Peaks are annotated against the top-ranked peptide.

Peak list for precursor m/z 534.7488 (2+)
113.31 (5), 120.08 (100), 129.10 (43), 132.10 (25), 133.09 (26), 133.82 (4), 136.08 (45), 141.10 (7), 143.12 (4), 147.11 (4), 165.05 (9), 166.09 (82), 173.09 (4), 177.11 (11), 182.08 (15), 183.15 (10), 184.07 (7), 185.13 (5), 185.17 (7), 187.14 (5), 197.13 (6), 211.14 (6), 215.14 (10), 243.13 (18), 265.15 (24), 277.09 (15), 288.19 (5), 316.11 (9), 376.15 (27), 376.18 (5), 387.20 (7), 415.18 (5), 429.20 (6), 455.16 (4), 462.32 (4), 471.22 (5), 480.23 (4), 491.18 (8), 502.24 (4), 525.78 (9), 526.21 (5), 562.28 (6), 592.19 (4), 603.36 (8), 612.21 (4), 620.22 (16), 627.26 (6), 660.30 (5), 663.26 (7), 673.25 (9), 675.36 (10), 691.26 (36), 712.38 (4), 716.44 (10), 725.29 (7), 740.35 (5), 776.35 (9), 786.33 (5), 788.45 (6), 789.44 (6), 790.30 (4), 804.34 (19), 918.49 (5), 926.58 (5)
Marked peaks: 166.09 (y1), 265.15 (y2), 277.09 (b2), 376.15 (b3), 491.18 (b4), 620.22 (b5), 691.26 (b6), 804.34 (b7), 627.26 (b6-CH4SO), 673.25 (b6-H2O), 740.35 (b7-CH4SO), 786.33 (b7-H2O), 663.26 (a6), 776.35 (a7), 185.13 (internal-AL), 316.11 (internal-DEA), 415.18 (internal-VDEA), 429.20 (internal-DEAL), 120.08 (Imm-F)
ID: M[+15.9949]EVDEALVF, firm, 99%
PTMs: oxidation on M1; Molecular formula: C47H73N9O17S; Mass error: -1.4 ppm; Backbone bonds with an ion: 7 of 8; Residues whose order the peaks leave open: M1-E2

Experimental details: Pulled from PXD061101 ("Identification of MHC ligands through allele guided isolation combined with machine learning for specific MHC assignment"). Sample from Homo sapiens. Sample conditions: strain: LP-1; material: cell line MHC class I immunopeptides; extract: 50% acetonitrile C18 elution. No protease was used to prepare these peptides. MS instrument: Q Exactive | fragmentation: HCD.